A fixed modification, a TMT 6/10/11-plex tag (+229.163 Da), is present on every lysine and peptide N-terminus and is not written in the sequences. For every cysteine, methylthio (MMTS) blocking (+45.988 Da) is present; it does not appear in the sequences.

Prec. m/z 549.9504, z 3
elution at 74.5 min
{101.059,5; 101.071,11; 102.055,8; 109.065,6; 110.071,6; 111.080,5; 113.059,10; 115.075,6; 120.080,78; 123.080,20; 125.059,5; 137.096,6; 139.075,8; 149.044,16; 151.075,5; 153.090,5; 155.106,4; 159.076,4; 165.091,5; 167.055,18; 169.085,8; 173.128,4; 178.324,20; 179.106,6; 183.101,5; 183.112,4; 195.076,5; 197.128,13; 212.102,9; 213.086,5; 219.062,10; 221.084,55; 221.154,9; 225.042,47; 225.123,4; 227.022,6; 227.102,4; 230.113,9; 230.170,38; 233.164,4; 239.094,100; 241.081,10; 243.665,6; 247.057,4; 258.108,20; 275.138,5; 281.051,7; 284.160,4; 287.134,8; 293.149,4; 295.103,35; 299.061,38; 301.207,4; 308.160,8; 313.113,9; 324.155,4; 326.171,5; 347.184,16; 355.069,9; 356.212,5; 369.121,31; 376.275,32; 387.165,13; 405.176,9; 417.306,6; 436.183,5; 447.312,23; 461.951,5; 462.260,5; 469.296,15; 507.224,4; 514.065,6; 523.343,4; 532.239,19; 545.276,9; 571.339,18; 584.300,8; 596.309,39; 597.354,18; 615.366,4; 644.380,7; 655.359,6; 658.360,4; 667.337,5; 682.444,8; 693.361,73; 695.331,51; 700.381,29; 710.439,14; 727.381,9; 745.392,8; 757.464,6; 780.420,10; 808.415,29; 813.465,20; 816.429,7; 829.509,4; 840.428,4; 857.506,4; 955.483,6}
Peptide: GS(+79.97)LQLFPCAK [almost certain]
Modified residues: phosphorylation on S2 | Chemical formula: C65[13C]8H121N14[15N]2O20PS2 | Theoretical neutral mass: 1646.8331 Da | Share of listed intensity explained: 35% | From protein: Obscurin (Obscn, A2AAJ9) | Residues: 4959-4968 | Taxon: Mus musculus | Precursor neutral mass: 1646.829 Da | Order not fixed by the main ion series: G1-Q4
Peak assignments: 101.071: imm. Q; 120.080: imm. F; 230.170: tag ion; 347.184: y4++; 356.212: b2-H3PO4+; 376.275: y1+; 436.183: b2-H2O+; 447.312: y2+; 469.296: b3-H3PO4+; 596.309: y3+; 597.354: b4-H3PO4+; 667.337: a4+; 693.361: y4+; 695.331: b4+; 710.439: b5-H3PO4+; 780.420: a5+; 808.415: b5+; 840.428: y5+; 857.506: b6-H3PO4+; 955.483: b6+

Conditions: Biological source: Mus musculus. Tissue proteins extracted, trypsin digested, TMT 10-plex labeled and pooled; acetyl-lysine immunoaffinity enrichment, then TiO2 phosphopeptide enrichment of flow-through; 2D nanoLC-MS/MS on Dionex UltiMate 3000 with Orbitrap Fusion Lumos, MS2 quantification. Enzyme used for proteolysis: trypsin. Instrument of acquisition: Orbitrap Fusion Lumos.